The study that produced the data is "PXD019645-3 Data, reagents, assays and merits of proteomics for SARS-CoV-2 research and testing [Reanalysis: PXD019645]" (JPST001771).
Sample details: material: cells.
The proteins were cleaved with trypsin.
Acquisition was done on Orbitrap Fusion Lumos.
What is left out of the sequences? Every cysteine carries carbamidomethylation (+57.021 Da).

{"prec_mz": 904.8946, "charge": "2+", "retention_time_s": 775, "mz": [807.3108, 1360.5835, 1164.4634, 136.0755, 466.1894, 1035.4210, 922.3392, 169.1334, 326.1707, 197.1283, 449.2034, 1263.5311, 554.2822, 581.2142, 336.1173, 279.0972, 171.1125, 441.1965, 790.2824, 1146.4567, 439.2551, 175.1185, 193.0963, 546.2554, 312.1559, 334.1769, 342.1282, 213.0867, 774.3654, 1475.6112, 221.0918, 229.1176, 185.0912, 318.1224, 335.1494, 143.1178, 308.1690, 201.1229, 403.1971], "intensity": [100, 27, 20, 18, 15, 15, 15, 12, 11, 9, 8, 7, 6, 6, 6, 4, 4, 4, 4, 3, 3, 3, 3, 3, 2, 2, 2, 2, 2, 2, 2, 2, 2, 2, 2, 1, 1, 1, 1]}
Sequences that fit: {"LGYDPVELDPEDMCR": "99%"}
Formula: C76H117N19O28S2; Calculated monoisotopic mass: 1807.7757 Da; Cleavages seen: 12 of 14; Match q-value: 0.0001; Stretches of unproven order: L1-G2, P10-E11
Peak annotations: 136.0755 Imm-Y, 143.1178 a(2), 169.1334 internal-PV-CO, 171.1125 b(2), 175.1185 y(1), 185.0912 internal-DP-CO, 193.0963 internal-GY-CO, 197.1283 internal-PV, 201.1229 internal-VE-CO, 213.0867 internal-DP, 221.0918 internal-GY, 229.1176 internal-VE, 279.0972 internal-YD, 312.1559 internal-DPV, 318.1224 y(2)-NH3, 326.1707 internal-PVE, 334.1769 b(3), 335.1494 y(2), 336.1173 internal-GYD, 342.1282 internal-DPE, 439.2551 internal-PVEL, 441.1965 internal-DPVE, 449.2034 b(4), 466.1894 y(3), 546.2554 b(5), 554.2822 internal-PVELD, 581.2142 y(4), 774.3654 b(7), 790.2824 y(6)-NH3, 807.3108 y(6), 922.3392 y(7), 1035.4210 y(8), 1146.4567 y(9)-H2O, 1164.4634 y(9), 1263.5311 y(10), 1360.5835 y(11), 1475.6112 y(12)